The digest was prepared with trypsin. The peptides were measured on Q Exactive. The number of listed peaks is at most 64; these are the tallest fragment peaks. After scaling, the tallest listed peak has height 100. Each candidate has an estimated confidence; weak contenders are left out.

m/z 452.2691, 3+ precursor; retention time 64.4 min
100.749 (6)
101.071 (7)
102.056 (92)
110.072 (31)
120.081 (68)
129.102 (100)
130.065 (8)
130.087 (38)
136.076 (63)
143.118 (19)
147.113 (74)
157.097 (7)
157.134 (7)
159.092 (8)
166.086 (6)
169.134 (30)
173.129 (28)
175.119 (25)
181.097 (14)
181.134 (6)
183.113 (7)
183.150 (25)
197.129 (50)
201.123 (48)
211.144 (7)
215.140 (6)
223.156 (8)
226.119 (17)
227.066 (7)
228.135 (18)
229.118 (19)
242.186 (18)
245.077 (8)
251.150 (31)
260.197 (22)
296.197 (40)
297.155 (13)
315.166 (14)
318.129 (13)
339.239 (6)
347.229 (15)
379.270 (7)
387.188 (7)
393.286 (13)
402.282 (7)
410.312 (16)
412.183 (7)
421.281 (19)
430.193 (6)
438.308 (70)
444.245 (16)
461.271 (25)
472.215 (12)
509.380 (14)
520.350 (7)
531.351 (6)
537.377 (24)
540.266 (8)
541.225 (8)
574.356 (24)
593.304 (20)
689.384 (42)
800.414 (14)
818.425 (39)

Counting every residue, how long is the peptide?
12 amino acid residues.

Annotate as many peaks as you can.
{"Imm-E": 102.06, "y1-H2O": 129.10, "y1-NH3": 130.09, "y1": 147.11, "b4-NH3^2+": 211.14, "b2": 242.19, "y2": 260.20, "PVV internal": 296.20, "LNS-H2O internal": 297.16, "LNS internal": 315.17, "b3": 339.24, "y3": 347.23, "a4": 410.31, "b4-NH3": 421.28, "DLNS internal": 430.19, "b4": 438.31, "y4-NH3": 444.25, "y4": 461.27, "a5": 509.38, "b5-NH3": 520.35, "b5": 537.38, "PVVED internal": 540.27, "y5": 574.36, "y6": 689.38, "y7-H2O": 800.41, "y7": 818.43}

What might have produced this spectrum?
KLPVVEDLNSIK
Probability: 0.99

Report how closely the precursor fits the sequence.
Against the calculated m/z of 452.2695, the error is -1.0 ppm.

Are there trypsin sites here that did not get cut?
Count: 1. Location: after K1.